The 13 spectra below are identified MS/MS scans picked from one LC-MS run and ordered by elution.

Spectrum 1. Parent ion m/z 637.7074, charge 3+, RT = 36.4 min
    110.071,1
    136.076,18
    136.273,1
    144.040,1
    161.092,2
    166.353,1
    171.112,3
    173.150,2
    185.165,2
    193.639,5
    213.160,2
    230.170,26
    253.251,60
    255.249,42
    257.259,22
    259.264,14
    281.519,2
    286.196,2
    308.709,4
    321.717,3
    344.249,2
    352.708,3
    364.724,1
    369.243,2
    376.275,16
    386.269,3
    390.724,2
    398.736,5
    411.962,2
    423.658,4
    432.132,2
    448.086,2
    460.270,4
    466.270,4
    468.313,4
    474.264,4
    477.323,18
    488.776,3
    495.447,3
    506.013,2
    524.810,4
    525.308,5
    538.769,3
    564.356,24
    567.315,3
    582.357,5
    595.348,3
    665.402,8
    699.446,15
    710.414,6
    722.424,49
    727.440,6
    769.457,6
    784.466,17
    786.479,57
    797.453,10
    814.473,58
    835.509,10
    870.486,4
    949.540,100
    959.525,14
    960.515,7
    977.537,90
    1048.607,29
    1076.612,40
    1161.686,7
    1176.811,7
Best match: [TMT6plex]-RVNQSYVIGTSTK[TMT6plex] - very high
Ion assignments: 949.540 a6, 977.537 b6, 814.473 b5, 786.479 a5, 722.424 y5, 1076.612 b7, 1048.607 a7, 230.170 whole tag, 564.356 y3, 136.076 imm Y, 477.323 y2, 376.275 y1, 699.446 a4, 959.525 b6-H2O, 835.509 y6, 797.453 b5-NH3, 665.402 y4, 960.515 b6-NH3, 710.414 b4-NH3, 727.440 b4, 398.736 b5-H2O²⁺, 193.639 b1²⁺, 582.357 b3-NH3, 468.313 b2-NH3, 595.348 b8²⁺, 386.269 b1, 171.112 int. IG, 352.708 y5-H2O²⁺, 185.165 int. VI-CO, 213.160 int. VI

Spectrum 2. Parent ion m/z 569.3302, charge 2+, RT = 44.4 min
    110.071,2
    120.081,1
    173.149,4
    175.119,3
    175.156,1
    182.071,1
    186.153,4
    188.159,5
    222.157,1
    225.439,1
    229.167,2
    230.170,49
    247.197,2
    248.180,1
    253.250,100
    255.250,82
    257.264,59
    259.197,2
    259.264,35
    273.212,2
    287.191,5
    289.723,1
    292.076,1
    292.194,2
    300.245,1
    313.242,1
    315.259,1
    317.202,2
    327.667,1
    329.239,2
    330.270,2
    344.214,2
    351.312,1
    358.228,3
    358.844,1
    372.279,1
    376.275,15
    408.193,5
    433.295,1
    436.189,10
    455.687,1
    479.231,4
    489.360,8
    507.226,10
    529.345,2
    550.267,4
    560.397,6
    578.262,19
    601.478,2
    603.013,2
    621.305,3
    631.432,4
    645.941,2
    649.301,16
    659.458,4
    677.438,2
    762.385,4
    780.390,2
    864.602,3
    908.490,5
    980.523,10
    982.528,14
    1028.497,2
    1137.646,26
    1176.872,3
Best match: [+229.1629]-GC[+45.9877]AAALK[+229.1629] - high
Ion assignments: 230.170 whole tag, 1137.646 prec, 578.262 b4, 649.301 b5, 376.275 y1, 436.189 b2, 507.226 b3, 489.360 y2, 560.397 y3, 287.191 b1, 408.193 a2, 762.385 b6, 479.231 a3, 631.432 y4, 550.267 a4, 621.305 a5, 259.197 a1

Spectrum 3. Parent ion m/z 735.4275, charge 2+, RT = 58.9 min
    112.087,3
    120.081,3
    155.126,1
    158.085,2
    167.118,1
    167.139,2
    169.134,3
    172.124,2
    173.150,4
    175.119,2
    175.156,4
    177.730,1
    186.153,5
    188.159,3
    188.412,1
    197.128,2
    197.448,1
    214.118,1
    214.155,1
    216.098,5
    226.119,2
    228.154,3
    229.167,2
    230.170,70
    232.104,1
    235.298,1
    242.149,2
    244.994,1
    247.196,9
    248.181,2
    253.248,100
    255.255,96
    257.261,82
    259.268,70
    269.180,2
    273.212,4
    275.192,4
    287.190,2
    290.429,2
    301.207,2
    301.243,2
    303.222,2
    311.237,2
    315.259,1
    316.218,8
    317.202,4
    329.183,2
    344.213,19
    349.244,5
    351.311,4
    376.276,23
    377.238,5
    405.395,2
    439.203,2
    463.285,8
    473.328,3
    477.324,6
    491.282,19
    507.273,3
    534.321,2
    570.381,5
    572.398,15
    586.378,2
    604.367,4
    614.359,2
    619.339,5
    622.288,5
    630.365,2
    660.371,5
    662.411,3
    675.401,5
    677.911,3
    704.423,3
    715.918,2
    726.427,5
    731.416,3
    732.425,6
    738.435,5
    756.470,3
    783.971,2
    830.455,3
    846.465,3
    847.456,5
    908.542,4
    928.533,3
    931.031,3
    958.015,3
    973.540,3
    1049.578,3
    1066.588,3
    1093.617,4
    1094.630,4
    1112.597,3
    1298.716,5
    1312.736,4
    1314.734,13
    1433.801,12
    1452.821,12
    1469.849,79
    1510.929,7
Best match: [TMT6plex]-FNAGLNFTK[TMT6plex] - high
Ion assignments: 1469.849 prec, 230.170 whole tag, 376.276 y1, 491.282 b2, 463.285 a2, 732.425 b5, 477.324 y2, 726.427 prec-H2O²⁺, 738.435 y4, 619.339 b4, 377.238 b1, 349.244 a1, 908.542 y6, 1093.617 y8, 846.465 b6, 120.081 imm F, 534.321 a3

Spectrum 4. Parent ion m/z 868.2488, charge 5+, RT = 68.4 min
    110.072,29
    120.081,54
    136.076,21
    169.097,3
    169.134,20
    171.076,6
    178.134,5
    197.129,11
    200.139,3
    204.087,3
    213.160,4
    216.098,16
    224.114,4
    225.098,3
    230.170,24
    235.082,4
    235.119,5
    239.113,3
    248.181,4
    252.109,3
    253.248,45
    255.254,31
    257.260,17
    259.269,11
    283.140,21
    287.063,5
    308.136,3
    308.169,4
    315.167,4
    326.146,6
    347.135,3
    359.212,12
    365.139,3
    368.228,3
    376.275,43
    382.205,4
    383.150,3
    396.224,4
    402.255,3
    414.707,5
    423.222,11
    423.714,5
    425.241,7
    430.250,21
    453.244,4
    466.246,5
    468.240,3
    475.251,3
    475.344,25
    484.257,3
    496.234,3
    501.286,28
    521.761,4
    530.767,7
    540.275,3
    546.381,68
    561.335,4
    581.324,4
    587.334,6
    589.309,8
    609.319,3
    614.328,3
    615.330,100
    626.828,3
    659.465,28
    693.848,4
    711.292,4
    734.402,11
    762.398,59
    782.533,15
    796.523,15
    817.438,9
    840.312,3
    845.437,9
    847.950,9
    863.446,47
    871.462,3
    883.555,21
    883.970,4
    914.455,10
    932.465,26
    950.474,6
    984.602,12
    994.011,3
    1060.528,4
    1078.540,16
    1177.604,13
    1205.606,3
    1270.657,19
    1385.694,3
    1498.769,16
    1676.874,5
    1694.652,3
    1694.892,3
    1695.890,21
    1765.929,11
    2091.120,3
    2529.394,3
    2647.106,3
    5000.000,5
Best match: [+229.1629]-EAANFTSQVIIMNHPGQIGNGYAPVLDC[+45.9877]HTSHIAVK[+229.1629] - high
Ion assignments: 615.330 b4, 546.381 y3, 762.398 b5, 120.081 imm F, 863.446 b6, 376.275 y1, 110.072 imm H, 501.286 b3, 659.465 y4, 932.465 b7-H2O, 475.344 y2, 230.170 whole tag, 430.250 b2, 283.140 int. PGQ, 136.076 imm Y, 883.555 y6, 169.134 int. PV-CO, 1270.657 y9, 1498.769 y11, 1078.540 b8, 216.098 int. SQ, 796.523 y5, 1177.604 b9, 984.602 y7, 359.212 b1, 734.402 a5, 1765.929 y14, 197.129 int. PV, 847.950 y13²⁺, 845.437 b6-H2O, 589.309 y14³⁺, 425.241 int. PVLD, 587.334 a4, 326.146 int. HTS, 950.474 b7, 287.063 int. C[+45.9877]H, 1676.874 y13-H2O, 235.119 int. HP, 561.335 y8²⁺, 453.244 int. PGQIG, 315.167 int. SQV, 711.292 int. PVLDC[+45.9877]H, 224.114 int. NH-CO, 1060.528 b8-H2O, 213.160 int. VI, 396.224 int. PGQI, 496.234 int. IMNH, 225.098 int. SH, 626.828 y9-H2O²⁺, 1385.694 y10, 169.097 int. AP, 308.136 int. HTS-H2O, 402.255 a2, 239.113 int. HT, 252.109 int. NH, 1694.892 y13, 383.150 int. MNH

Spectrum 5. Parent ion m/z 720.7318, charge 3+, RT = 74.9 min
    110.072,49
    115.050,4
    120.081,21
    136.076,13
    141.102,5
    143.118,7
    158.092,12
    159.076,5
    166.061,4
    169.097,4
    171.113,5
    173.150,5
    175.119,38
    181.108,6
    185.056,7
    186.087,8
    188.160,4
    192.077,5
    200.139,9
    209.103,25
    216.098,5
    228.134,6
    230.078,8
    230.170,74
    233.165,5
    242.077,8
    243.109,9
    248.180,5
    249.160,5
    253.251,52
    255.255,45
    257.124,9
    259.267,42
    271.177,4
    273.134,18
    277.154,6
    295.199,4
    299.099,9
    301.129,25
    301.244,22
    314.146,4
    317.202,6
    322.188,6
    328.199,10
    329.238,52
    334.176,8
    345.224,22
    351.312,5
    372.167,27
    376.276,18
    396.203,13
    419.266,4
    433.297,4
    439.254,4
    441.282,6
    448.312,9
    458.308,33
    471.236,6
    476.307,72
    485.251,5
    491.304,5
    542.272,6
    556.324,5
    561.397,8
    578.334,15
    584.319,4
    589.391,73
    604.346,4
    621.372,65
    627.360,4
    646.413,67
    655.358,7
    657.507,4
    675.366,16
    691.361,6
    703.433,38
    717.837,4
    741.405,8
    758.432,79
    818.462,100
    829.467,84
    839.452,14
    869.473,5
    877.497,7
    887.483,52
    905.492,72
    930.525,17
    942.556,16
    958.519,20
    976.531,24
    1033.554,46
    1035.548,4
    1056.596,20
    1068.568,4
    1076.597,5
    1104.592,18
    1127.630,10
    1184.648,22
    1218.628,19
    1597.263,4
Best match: [TMT6plex]-VFLGGDSAGANIAHYLGIR - very high
Ion assignments: 818.462 b6, 829.467 y7, 758.432 y6, 230.170 whole tag, 589.391 b3, 905.492 b7, 476.307 b2, 646.413 b4, 621.372 y5, 329.238 b1, 887.483 b7-H2O, 110.072 imm H, 1033.554 b9, 703.433 b5, 175.119 y1, 458.308 y4, 372.167 int. AHY, 209.103 int. AH, 301.129 int. HY, 976.531 b8, 301.244 a1, 1184.648 y11, 345.224 y3, 120.081 imm F, 1056.596 y9, 958.519 b8-H2O, 1218.628 b11, 1104.592 b10, 273.134 int. HY-CO, 942.556 y8, 136.076 imm Y, 158.092 y1-NH3, 328.199 y3-NH3, 1127.630 y10, 448.312 a2, 243.109 int. GAN, 200.139 int. NI-CO, 741.405 y6-NH3, 334.176 int. YLG, 561.397 a3, 186.087 int. AN, 230.078 int. GGD, 877.497 a7, 143.118 int. LG-CO, 322.188 int. IAH, 181.108 int. AH-CO, 441.282 y4-NH3, 228.134 int. NI, 277.154 int. YL, 471.236 int. HYLG, 485.251 int. IAHY, 216.098 int. SAG, 249.160 int. YL-CO, 159.076 int. SA, 171.113 int. LG, 1076.597 a10, 584.319 y11-NH3²⁺, 271.177 y2-NH3, 115.050 int. GG, 604.346 y5-NH3, 314.146 int. AGAN

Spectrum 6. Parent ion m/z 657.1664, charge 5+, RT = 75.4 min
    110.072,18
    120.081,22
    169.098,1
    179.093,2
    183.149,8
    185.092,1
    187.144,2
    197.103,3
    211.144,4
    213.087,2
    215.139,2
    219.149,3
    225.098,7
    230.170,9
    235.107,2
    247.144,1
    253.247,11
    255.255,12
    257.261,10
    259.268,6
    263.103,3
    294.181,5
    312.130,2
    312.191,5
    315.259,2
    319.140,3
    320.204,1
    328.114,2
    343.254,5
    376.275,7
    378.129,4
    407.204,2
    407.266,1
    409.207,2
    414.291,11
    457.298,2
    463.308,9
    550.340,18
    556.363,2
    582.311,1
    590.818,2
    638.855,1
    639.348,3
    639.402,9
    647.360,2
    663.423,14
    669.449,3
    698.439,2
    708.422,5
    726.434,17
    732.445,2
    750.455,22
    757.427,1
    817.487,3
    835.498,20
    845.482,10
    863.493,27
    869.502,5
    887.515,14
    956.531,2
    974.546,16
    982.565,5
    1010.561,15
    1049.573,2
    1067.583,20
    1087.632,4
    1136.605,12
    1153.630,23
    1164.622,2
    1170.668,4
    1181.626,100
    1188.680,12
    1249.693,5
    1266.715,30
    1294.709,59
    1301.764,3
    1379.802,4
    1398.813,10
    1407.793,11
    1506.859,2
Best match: [TMT6plex]-LAPQSHFGNIIVFDDPITLSHSLSSK[TMT6plex] - very high
Ion assignments: 1181.626 b9, 1294.709 b10, 1266.715 a10, 863.493 b6, 1153.630 a9, 120.081 imm F, 750.455 y5, 1067.583 b8, 835.498 a6, 550.340 y3, 110.072 imm H, 726.434 b5, 974.546 y7, 1010.561 b7, 887.515 y6, 663.423 y4, 1188.680 y9, 1407.793 b11, 414.291 b2, 845.482 b6-H2O, 1398.813 y11, 230.170 whole tag, 463.308 y2, 639.402 b4, 183.149 int. PI-CO, 225.098 int. SH, 376.275 y1, 982.565 a7, 312.191 int. PIT, 869.502 y6-H2O, 294.181 int. PIT-H2O, 708.422 b5-H2O, 343.254 b1, 1379.802 a11, 1170.668 y9-H2O, 211.144 int. PI, 1087.632 y8, 378.129 int. FDD, 197.103 int. SH-CO, 219.149 int. VF-CO, 319.140 int. FGN, 263.103 int. FD, 639.348 b10-NH3²⁺, 1301.764 y10, 698.439 a5, 1049.573 b8-H2O, 328.114 int. DDP, 312.130 int. SHS, 732.445 y5-H2O, 187.144 int. IT-CO, 956.531 y7-H2O, 1506.859 b12, 235.107 int. FD-CO, 213.087 int. DP, 315.259 a1, 215.139 int. IT, 169.098 int. AP, 247.144 int. VF, 185.092 int. DP-CO, 757.427 y12²⁺, 582.311 b9-H2O²⁺, 638.855 b10-H2O²⁺

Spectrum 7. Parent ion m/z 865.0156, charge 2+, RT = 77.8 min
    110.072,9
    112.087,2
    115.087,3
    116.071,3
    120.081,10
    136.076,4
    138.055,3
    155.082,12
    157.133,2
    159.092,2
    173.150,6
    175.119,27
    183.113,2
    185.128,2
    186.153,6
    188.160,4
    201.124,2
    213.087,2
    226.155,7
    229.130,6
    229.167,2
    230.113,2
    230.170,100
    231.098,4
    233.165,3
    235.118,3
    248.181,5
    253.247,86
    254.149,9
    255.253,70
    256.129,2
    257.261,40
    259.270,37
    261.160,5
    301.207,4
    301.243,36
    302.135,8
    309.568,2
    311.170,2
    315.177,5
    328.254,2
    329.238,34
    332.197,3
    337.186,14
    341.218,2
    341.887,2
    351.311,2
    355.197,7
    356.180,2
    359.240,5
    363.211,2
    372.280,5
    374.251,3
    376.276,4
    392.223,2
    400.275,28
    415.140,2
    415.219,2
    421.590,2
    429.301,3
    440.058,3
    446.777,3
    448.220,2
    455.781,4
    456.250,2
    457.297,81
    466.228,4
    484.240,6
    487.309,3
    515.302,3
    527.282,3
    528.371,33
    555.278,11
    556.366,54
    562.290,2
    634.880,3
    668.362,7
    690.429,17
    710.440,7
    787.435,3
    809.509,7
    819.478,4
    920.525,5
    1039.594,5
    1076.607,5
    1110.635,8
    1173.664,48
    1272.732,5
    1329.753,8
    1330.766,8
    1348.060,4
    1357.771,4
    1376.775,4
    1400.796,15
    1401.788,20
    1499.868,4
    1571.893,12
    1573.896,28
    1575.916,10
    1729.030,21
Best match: [TMT6plex]-VAGVPGVTEALFLAR - very high
Ion assignments: 230.170 whole tag, 457.297 b3, 556.366 b4, 1173.664 y11, 301.243 a1, 329.238 b1, 528.371 a4, 400.275 b2, 175.119 y1, 1729.030 prec, 1401.788 y14 isotope, 690.429 y6, 1400.796 y14, 555.278 int. PGVTEA, 120.081 imm F, 254.149 int. GVP, 302.135 int. TEA, 1110.635 b10, 1330.766 y13 isotope, 1329.753 y13, 355.197 int. PGVT, 710.440 b6, 809.509 b7, 484.240 int. PGVTE, 229.130 y2-NH3, 1272.732 y12, 372.280 a2, 359.240 y3, 1076.607 y10, 920.525 y8, 1039.594 b9, 819.478 y7, 332.197 int. ALF, 429.301 a3, 112.087 imm R-NH3, 415.219 int. TEAL, 311.170 int. GVPG

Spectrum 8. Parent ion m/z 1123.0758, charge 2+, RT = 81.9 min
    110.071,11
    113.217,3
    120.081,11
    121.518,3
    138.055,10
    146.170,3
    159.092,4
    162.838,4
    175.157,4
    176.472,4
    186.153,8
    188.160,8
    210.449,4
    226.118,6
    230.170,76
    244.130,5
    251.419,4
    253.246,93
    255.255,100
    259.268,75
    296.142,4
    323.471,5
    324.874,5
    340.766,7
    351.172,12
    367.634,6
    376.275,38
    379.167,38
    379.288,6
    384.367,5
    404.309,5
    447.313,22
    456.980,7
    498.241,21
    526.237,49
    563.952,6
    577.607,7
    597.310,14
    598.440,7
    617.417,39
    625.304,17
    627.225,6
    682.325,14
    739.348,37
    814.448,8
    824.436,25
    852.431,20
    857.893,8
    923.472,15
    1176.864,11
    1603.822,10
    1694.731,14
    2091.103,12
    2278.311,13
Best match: [+229.1629]-C[+45.9877]FVGGLAWTTDSDGLAK[+229.1629] - high
Ion assignments: 230.170 whole tag, 526.237 b2, 617.417 y4, 379.167 b1, 376.275 y1, 739.348 b5, 824.436 a6, 447.313 y2, 498.241 a2, 852.431 b6, 625.304 b3, 923.472 b7, 597.310 a3, 682.325 b4, 351.172 a1, 120.081 imm F, 1603.822 y14-NH3, 159.092 imm W

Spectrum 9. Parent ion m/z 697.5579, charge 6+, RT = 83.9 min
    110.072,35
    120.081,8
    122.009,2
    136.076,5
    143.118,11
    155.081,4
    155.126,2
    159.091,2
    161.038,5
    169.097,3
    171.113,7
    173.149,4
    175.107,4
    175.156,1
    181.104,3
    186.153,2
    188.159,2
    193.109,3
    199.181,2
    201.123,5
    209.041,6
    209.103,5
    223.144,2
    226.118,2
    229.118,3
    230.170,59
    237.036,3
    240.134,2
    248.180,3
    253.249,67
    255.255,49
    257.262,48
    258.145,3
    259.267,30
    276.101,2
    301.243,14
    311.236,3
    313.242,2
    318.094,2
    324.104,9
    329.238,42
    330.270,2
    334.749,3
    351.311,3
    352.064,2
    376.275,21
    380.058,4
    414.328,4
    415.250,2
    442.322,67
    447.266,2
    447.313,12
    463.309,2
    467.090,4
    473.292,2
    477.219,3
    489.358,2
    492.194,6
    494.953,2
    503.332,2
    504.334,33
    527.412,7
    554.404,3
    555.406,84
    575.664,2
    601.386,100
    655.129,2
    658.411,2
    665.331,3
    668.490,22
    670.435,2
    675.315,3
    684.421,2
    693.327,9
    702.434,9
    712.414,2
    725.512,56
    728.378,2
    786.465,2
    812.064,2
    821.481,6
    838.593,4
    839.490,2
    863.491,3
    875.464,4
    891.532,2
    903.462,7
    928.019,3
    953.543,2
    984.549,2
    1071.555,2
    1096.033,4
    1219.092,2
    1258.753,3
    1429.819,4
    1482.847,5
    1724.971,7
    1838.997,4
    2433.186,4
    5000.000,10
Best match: [+229.1629]-VLLLGLSC[+45.9877]DDLESHK[+229.1629]EWIK[+229.1629]DIEAHTPGAK[+229.1629] - high
Ion assignments: 601.386 y4, 555.406 b3, 442.322 b2, 230.170 whole tag, 725.512 b5, 329.238 b1, 110.072 imm H, 504.334 y3, 668.490 b4, 376.275 y1, 301.243 a1, 447.313 y2, 143.118 int. LG-CO, 702.434 y5, 527.412 a3, 171.113 int. LG, 821.481 y6-H2O, 209.041 int. SC[+45.9877]-CO, 209.103 int. AH, 201.123 int. LS, 838.593 b6, 380.058 int. C[+45.9877]DD, 1838.997 b26²⁺, 414.328 a2, 467.090 int. SC[+45.9877]DD, 155.081 int. PG, 1429.819 y19-H2O²⁺, 237.036 int. SC[+45.9877], 229.118 int. DL, 258.145 int. GLS, 159.091 imm W, 240.134 int. GLS-H2O, 473.292 int. K[+229.1629]D, 226.118 int. PGA, 786.465 int. K[+229.1629]EWI, 352.064 int. SC[+45.9877]D, 684.421 y5-H2O, 839.490 y6, 953.543 y13-H2O²⁺

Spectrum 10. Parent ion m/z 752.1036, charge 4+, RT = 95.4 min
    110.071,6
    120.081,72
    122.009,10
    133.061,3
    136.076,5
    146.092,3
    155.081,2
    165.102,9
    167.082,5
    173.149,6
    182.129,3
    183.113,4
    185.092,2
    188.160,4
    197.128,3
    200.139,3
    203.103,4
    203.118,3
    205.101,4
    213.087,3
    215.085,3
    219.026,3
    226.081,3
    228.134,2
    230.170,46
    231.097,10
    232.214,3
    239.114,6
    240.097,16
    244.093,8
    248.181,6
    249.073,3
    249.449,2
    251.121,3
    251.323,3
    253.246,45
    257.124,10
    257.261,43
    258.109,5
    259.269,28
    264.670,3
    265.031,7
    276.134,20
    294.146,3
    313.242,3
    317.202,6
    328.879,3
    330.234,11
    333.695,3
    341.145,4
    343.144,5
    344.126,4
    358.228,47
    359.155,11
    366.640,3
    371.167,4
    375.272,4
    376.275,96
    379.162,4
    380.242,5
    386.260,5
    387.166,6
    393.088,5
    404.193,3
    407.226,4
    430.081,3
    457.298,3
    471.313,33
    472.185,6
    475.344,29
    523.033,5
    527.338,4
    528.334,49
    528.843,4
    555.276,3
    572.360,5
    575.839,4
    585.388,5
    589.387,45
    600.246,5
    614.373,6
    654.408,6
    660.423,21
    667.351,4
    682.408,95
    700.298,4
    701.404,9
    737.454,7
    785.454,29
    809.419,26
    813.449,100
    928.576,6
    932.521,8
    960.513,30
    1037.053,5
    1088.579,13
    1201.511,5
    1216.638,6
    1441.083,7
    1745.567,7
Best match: [+229.1629]-QIGPGMFQQMTEQVC[+45.9877]DQC[+45.9877]ANVK[+229.1629] - high
Ion assignments: 813.449 b6, 376.275 y1, 682.408 b5, 120.081 imm F, 528.334 b3, 358.228 b1, 230.170 whole tag, 589.387 y3, 471.313 b2, 960.513 b7, 785.454 a6, 475.344 y2, 809.419 y5, 660.423 y4, 276.134 int. FQ, 240.097 int. EQ-H2O, 1088.579 b8, 330.234 a1, 359.155 int. TEQ, 231.097 int. TE, 257.124 int. QQ, 932.521 a7, 244.093 int. DQ, 265.031 int. C[+45.9877]D, 1216.638 b9, 258.109 int. EQ, 1201.511 y8, 393.088 int. C[+45.9877]DQ, 343.144 int. GPGM, 572.360 y3-NH3, 203.103 int. TE-CO, 341.145 int. TEQ-H2O, 200.139 int. QV-CO, 404.193 int. FQQ, 249.073 int. VC[+45.9877], 213.087 int. TE-H2O, 228.134 int. QV, 155.081 int. GP

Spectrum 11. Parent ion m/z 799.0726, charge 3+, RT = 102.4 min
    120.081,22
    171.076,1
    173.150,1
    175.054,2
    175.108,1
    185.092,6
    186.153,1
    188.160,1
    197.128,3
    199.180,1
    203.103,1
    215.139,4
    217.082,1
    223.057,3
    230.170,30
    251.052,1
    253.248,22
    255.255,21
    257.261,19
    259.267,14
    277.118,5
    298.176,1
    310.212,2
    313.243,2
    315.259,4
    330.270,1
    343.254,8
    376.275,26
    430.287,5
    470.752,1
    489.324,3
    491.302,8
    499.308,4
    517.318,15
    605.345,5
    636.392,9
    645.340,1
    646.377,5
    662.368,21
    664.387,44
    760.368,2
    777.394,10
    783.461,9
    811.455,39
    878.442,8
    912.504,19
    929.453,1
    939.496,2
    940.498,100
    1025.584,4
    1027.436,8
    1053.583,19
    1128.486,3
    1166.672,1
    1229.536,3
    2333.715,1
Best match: [+229.1629]-LSSFFEILTTC[+45.9877]TDGNDK[+229.1629] - high
Ion assignments: 940.498 b6, 664.387 b4, 811.455 b5, 230.170 whole tag, 376.275 y1, 120.081 imm F, 662.368 y4, 1053.583 b7, 912.504 a6, 517.318 b3, 777.394 y5, 783.461 a5, 636.392 a4, 1027.436 y7, 343.254 b1, 878.442 y6, 491.302 y2, 185.092 int. TT-H2O, 277.118 int. FE, 430.287 b2, 646.377 b4-H2O, 605.345 y3, 499.308 b3-H2O, 1025.584 a7, 215.139 int. LT, 315.259 a1, 1128.486 y8, 197.128 int. LT-H2O, 1229.536 y9, 489.324 a3, 223.057 int. TC[+45.9877]-CO, 760.368 y5-NH3, 251.052 int. TC[+45.9877], 203.103 int. TT, 175.108 int. TT-CO, 645.340 y4-NH3, 217.082 int. TD, 1166.672 b8

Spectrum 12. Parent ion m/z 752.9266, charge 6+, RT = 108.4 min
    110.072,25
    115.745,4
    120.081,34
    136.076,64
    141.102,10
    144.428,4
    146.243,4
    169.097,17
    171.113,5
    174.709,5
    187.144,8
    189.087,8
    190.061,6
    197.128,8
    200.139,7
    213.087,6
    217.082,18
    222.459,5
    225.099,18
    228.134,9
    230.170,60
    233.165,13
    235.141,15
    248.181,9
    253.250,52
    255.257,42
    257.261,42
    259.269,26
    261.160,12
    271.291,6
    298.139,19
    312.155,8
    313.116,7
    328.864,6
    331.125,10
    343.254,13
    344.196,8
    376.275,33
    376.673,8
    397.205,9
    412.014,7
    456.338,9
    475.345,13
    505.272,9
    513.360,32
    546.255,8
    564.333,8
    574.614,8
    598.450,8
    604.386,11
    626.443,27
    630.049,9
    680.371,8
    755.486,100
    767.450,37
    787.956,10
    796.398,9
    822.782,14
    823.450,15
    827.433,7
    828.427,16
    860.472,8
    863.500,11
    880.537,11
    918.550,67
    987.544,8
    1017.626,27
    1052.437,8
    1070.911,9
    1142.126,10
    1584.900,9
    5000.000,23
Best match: [TMT6plex]-LIGLEYVISENLFLTLPDEEK[TMT6plex]PLWHSHLYEVK[TMT6plex] - high
Ion assignments: 755.486 b5, 918.550 b6, 136.076 imm Y, 230.170 whole tag, 767.450 y4, 120.081 imm F, 376.275 y1, 513.360 b3, 1017.626 b7, 626.443 b4, 110.072 imm H, 217.082 int. SE, 225.099 int. HS, 828.427 int. PDEEK[TMT6plex], 475.345 y2, 343.254 b1, 233.165 int. LF-CO, 261.160 int. LF, 604.386 y3, 880.537 y5, 863.500 y5-NH3, 331.125 int. SEN, 228.134 int. NL, 456.338 b2, 189.087 int. SE-CO, 598.450 a4, 200.139 int. NL-CO, 313.116 int. SEN-H2O, 213.087 int. PD, 171.113 int. IG

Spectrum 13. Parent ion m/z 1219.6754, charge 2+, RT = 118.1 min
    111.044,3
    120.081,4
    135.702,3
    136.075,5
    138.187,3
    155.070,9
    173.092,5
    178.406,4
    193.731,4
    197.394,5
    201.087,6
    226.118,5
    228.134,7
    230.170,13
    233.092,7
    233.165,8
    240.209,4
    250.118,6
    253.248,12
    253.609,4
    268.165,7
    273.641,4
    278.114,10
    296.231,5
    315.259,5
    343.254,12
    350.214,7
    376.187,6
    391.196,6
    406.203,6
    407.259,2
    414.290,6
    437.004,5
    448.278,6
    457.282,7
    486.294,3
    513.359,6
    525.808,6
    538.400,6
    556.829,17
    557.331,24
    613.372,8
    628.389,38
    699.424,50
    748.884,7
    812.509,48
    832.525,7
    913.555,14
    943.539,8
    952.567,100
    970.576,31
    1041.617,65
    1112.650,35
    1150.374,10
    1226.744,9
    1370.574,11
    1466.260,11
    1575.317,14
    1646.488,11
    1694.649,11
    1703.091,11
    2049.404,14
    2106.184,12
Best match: [TMT6plex]-IAVDAITGAAIATAAEFINYLT - high
Ion assignments: 952.567 b8-H2O, 1041.617 b9, 699.424 b5, 812.509 b6, 628.389 b4, 1112.650 b10, 970.576 b8, 913.555 b7, 230.170 whole tag, 343.254 b1, 278.114 int. NY, 228.134 int. IN, 250.118 int. NY-CO, 414.290 b2, 513.359 b3, 201.087 int. AE, 391.196 int. INY, 315.259 a1, 136.075 imm Y, 173.092 int. AT, 120.081 imm F

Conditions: The sample was prepared from Lathyrus oleraceus subsp. oleraceus. Experimental condition: material: seed protein isolate. The protein sample was treated with trypsin for digestion. Source instrument: Q Exactive.